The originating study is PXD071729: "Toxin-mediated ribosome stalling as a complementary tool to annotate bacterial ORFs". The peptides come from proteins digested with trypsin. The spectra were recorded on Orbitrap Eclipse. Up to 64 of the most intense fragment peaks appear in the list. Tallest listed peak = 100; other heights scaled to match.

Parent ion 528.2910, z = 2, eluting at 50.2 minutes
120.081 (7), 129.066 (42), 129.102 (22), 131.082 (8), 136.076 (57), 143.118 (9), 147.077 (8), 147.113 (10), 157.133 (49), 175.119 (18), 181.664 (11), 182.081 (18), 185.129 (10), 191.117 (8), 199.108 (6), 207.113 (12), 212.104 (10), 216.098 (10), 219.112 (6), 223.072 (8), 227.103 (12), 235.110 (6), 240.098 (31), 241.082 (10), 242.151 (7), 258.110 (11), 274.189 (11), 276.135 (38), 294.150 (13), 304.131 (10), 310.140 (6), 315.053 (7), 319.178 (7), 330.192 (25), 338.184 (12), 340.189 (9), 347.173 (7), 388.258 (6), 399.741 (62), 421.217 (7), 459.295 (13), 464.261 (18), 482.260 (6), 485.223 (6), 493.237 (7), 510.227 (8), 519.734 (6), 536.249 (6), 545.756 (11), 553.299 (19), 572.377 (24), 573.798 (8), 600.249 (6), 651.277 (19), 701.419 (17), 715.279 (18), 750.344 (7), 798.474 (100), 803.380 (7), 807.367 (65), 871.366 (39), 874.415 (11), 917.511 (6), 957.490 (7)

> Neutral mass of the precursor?
The calculation (m/z − 1.00728) × 2 returns 1054.567 Da.

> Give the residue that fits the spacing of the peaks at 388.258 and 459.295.
Here the gap is 71.037, a match for alanine (A) with its residue mass of 71.037.

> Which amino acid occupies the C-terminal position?
Lysine (K).

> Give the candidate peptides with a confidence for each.
EQPELAAAVK (prob. 99%)

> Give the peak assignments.
ion	m/z
y1	147.11
y4	388.26
y5	459.30
y6	572.38
y7	701.42
y8	798.47
y8(2+)	399.74
b2	258.11
y1-18	129.10
b2-18	240.10
b2-17	241.08
PEL internal	340.19
PELAA internal	482.26
PELAAA internal	553.30
Likely interfering peptide: AIGVDDYM[Oxidation]R (2+, m/z 528.25): y1 175.12, b2 185.13, b3 242.15, y3 485.22, y4 600.25, y5 715.28, y7 871.37